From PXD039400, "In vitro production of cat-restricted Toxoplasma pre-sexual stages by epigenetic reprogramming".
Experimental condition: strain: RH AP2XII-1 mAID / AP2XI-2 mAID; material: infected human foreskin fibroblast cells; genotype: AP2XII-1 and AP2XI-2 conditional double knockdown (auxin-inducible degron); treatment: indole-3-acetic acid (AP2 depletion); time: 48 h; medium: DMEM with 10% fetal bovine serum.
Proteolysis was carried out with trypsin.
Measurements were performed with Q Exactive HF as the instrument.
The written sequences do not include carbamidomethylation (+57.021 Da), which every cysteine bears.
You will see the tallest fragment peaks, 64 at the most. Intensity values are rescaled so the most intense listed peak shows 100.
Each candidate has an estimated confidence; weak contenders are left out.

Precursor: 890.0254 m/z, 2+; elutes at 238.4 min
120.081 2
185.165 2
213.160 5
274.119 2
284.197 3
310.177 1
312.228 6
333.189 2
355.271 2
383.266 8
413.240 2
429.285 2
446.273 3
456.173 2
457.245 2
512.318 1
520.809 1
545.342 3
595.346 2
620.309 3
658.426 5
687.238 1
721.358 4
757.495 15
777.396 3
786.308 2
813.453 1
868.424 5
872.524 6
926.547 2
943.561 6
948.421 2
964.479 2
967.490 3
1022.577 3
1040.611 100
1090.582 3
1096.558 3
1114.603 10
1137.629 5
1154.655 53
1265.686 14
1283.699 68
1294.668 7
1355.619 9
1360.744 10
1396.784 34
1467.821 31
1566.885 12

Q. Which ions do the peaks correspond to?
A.
m/z 333.189: y3+
m/z 446.273: y4+
m/z 545.342: y5+
m/z 658.426: y6+
m/z 757.495: y7+
m/z 872.524: y8+
m/z 943.561: y9+
m/z 1040.611: y10+
m/z 520.809: y10++
m/z 1154.655: y11+
m/z 1283.699: y12+
m/z 1396.784: y13+
m/z 1467.821: y14+
m/z 1566.885: y15+
m/z 213.160: b2+
m/z 312.228: b3+
m/z 383.266: b4+
m/z 1137.629: y11-NH3+
m/z 1265.686: y12-H2O+
m/z 185.165: a2+
m/z 355.271: a4+
m/z 284.197: IVA internal
m/z 413.240: VAIE internal
m/z 595.346: PADVLV internal

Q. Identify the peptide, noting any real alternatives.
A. VIVAIENPADVLVISAR
Estimated confidence: very strong
Close rivals: nothing close

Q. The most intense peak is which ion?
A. At m/z 1040.611: y10+, corresponding to the last 10 residues (PADVLVISAR), charge 1+.

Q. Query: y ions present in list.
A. y3, y4, y5, y6, y7, y8, y9, y10, y11, y12, y13, y14 and y15.

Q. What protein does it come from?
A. Small ribosomal subunit protein uS2 (Q8MPF7, Toxoplasma gondii), residues 65 to 81.

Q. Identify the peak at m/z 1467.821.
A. m/z 1467.821 represents y14+, namely the last 14 residues (AIENPADVLVISAR), charge 1+.